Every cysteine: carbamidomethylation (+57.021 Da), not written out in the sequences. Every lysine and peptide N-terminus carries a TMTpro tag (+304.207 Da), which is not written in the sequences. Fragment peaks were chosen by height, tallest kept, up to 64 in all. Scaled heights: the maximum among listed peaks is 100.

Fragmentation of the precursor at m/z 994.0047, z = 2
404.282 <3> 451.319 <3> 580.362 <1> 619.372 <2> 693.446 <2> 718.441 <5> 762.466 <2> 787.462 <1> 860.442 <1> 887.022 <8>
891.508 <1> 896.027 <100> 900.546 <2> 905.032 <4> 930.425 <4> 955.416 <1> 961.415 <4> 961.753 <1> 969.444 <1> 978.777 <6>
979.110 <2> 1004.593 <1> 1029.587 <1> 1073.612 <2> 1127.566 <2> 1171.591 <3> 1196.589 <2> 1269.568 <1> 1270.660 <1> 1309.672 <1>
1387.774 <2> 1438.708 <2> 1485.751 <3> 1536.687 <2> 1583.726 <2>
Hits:
1) VSQVS(ph)LES(ph)LEK | almost certain
Intensity explained: 26% | Backbone bonds with an ion: 7 of 10 | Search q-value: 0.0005 | Protein match: Nestin (Nes, Q6P5H2) | Taxon: Mus musculus | Stretches of unproven order: S2-Q3, S5-E7
Assignments: 718.441: b4, 451.319: y1, 1171.591: y7-H3PO4, 404.282: b1, 1485.751: y10-H3PO4, 1127.566: b7, 900.546: b6-H3PO4, 619.372: b3, 693.446: y3, 1583.726: y10, 1438.708: b10-H3PO4, 762.466: y4-H3PO4, 1196.589: b8-H3PO4, 1536.687: b10, 1309.672: b9-H3PO4, 787.462: b5-H3PO4, 1269.568: y7, 891.508: y5-H3PO4, 1029.587: b7-H3PO4, 1270.660: y8-H3PO4, 580.362: y2, 860.442: y4, 1004.593: y6-H3PO4

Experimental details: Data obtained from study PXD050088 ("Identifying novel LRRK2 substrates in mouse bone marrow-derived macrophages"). Organism: Mus musculus. Proteolytic enzyme: trypsin. Spectra were acquired by CID fragmentation; the instrument was Orbitrap Eclipse.